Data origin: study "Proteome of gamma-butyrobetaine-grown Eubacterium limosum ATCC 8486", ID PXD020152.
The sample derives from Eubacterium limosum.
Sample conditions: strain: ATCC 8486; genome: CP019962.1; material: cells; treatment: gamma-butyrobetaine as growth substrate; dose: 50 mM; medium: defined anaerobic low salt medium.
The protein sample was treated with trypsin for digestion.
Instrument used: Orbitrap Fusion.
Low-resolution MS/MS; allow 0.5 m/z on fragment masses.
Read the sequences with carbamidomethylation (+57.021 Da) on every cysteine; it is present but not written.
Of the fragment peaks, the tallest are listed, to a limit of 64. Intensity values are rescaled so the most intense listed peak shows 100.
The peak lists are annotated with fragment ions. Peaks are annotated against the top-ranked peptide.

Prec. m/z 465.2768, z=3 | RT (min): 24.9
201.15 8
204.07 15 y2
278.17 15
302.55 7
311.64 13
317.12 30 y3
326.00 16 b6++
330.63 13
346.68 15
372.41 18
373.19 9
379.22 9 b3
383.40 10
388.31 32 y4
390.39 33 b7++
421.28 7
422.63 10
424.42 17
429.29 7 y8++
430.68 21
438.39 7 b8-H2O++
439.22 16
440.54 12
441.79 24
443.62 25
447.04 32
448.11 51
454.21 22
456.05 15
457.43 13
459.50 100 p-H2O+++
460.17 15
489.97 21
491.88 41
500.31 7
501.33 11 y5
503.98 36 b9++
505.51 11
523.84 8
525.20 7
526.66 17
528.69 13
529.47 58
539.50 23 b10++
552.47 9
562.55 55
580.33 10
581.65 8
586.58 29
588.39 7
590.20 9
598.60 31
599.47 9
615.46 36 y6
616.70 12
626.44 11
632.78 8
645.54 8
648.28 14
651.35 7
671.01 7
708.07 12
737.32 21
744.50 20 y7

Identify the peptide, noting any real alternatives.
{"KHIASIENIAIGK": 0.99}